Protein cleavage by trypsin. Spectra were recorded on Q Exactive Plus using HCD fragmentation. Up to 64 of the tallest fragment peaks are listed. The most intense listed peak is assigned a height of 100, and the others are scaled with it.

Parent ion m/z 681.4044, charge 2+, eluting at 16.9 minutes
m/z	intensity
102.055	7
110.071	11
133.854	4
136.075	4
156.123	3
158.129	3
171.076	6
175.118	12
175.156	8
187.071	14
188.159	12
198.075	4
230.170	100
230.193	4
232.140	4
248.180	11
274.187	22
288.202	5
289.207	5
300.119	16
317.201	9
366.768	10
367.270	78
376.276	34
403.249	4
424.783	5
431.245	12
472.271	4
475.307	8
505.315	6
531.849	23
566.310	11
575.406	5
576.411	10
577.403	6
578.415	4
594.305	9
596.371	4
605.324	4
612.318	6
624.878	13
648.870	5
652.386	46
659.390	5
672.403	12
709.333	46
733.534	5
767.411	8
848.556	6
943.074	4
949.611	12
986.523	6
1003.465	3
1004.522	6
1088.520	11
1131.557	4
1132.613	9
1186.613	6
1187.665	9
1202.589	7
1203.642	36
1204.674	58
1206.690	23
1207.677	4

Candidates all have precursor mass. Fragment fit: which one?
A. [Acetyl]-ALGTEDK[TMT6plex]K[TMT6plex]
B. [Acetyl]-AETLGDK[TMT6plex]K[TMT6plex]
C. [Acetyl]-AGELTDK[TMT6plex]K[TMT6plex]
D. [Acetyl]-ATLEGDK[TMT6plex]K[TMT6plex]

C, sequence [Acetyl]-AGELTDK[TMT6plex]K[TMT6plex].

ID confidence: 99%
Matched peaks: immonium E = 102.055, b2 = 171.076, whole tag = 230.170, b3 = 300.119, y1 = 376.276, y4++ = 475.307, y5++ = 531.849, y6++ = 596.371, y7++ = 624.878, p-H2O++ = 672.403, y2 = 733.534, y3 = 848.556, y4 = 949.611